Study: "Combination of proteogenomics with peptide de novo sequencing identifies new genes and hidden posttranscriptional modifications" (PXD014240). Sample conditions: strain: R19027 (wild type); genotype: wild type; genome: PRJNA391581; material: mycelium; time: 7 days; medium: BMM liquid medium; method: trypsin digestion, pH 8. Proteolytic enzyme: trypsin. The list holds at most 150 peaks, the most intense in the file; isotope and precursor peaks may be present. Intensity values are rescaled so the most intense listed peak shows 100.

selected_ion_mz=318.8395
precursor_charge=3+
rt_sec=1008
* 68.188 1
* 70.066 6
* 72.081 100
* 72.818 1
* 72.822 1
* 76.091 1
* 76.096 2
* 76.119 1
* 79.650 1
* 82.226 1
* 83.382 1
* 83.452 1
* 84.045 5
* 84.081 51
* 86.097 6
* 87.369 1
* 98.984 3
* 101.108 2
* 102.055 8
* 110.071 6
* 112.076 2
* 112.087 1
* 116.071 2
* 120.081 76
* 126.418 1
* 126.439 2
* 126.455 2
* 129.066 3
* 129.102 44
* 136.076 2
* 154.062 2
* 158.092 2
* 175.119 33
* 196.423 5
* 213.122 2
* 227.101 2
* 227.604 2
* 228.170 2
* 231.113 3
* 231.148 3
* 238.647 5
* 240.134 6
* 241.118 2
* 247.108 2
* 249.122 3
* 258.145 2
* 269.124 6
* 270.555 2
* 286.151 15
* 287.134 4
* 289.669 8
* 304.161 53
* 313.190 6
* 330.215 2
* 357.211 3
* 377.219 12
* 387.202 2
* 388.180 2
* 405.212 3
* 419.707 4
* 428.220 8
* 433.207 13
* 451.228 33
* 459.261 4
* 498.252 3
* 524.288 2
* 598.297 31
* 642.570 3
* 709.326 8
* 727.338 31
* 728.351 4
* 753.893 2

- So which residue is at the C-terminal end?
  Arginine (R)

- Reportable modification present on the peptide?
  Modifications to report: none.

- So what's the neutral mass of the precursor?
  The m/z less the proton mass (1.00728), all multiplied by 3, is 953.497 Da.

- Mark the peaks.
  175.119 [y1 +R], 304.161 [y2 +E], 451.228 [y3 +F], 598.297 [y4 +F], 727.338 [y5 +E], 428.220 [y6++ +K], 228.170 [b2 +VK], 357.211 [b3 +E], 158.092 [y1-NH3], 286.151 [y2-H2O], 287.134 [y2-NH3], 709.326 [y5-H2O], 419.707 [y6-NH3++], 240.134 [KE-H2O internal], 258.145 [KE internal], 387.202 [KEF-H2O internal], 405.212 [KEF internal], 72.081 [imm V], 84.045 [imm E-H2O], 84.081 [imm K-NH3], 101.108 [imm K], 102.055 [imm E], 112.087 [imm R-NH3], 120.081 [imm F]

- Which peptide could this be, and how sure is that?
  VKEFFER
Match confidence: high, 99%

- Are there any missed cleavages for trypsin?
  Cleavage was missed after K2, for a total of 1.